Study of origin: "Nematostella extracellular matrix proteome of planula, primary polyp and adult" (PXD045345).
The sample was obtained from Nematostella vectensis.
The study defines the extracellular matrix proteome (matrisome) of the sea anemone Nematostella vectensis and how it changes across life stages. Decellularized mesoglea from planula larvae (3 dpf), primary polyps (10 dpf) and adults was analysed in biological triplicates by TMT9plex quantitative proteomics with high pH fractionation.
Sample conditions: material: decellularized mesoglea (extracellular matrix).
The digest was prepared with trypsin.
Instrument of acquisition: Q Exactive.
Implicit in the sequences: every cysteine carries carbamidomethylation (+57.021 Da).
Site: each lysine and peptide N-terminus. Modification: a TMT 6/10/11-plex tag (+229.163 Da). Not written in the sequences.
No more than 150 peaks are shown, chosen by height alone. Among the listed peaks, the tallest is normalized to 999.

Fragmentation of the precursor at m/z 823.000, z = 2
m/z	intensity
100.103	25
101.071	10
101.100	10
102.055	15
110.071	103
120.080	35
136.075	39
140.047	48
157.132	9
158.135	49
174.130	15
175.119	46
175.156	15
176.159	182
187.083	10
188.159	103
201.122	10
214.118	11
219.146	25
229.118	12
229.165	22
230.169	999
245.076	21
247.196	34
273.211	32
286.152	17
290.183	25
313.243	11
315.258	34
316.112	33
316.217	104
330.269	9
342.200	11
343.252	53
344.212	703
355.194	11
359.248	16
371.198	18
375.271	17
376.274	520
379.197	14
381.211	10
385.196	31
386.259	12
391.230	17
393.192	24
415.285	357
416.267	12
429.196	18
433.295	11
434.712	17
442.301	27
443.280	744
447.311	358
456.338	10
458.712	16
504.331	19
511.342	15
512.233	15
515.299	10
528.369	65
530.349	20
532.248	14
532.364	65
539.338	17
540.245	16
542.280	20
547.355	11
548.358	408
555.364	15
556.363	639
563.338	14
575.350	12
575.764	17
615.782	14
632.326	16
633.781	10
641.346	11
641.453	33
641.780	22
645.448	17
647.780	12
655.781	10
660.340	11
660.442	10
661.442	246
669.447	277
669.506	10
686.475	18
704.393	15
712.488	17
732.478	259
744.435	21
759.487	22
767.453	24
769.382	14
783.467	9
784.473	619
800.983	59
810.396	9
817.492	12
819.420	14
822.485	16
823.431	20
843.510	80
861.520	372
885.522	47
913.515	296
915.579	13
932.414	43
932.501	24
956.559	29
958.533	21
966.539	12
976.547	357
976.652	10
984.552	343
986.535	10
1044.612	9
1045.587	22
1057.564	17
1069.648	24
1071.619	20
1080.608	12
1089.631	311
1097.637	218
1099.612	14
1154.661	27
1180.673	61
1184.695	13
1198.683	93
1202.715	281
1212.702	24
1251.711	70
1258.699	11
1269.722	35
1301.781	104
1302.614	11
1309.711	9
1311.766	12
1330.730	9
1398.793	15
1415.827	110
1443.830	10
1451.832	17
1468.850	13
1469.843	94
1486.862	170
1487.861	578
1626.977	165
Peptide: NVLLDEALTAK
Est. probability: 0.99
Chemical formula: C68[13C]8H131N15[15N]2O22
Monoisotopic mass: 1643.9864 Da
Share of listed intensity explained: 74%
Bonds covered: 10 of 10
Precursor neutral mass: 1643.985 Da
Peak identities:
102.055: imm E
201.122: int LD-CO
229.118: int LD
230.169: cleaved tag
245.076: int DE
316.112: int DEA
316.217: a1
342.200: int LLD
344.212: b1
359.248: y1-NH3
376.274: y1
415.285: a2
429.196: int LDEA
443.280: b2
447.311: y2
528.369: a3
530.349: y3-H2O
539.338: b3-NH3
548.358: y3
556.363: b3
641.453: a4
661.442: y4
669.447: b4
732.478: y5
767.453: b5-NH3
784.473: b5
843.510: y6-H2O
861.520: y6
885.522: a6
913.515: b6
956.559: a7
958.533: y7-H2O
966.539: b7-H2O
976.547: y7
984.552: b7
1069.648: a8
1071.619: y8-H2O
1080.608: b8-NH3
1089.631: y8
1097.637: b8
1180.673: b9-H2O
1184.695: y9-H2O
1198.683: b9
1202.715: y9
1251.711: b10-H2O
1269.722: b10
1301.781: y10